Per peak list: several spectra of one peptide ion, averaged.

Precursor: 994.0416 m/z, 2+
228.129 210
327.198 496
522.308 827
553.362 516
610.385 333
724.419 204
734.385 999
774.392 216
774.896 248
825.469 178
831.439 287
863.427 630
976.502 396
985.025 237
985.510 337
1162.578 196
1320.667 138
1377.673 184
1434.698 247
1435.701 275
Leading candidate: LNVLLGGGTWLEPDPIHR
Conf.: 99%
Modified residues: none
Molecular formula: C91H143N25O25
Matched intensity: 96%
Backbone bonds with an ion: 12 of 17
Order not fixed by the main ion series: L1-N2, P13-D14, P15-R18
Identified fragments: 228.13: b(2); 327.20: b(3); 522.31: y(4); 553.36: b(5); 610.39: b(6); 724.42: b(8); 734.39: y(6); 774.39: y(14)^2; 774.90: y(14)^2 isotope; 825.47: b(9); 863.43: y(7); 976.50: y(8); 985.03: prec-H2O^2; 985.51: prec-NH3^2; 1162.58: y(9); 1320.67: y(11); 1377.67: y(12); 1434.70: y(13); 1435.70: y(13) isotope

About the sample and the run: Taxonomy: Zea mays. Fragmentation by CID.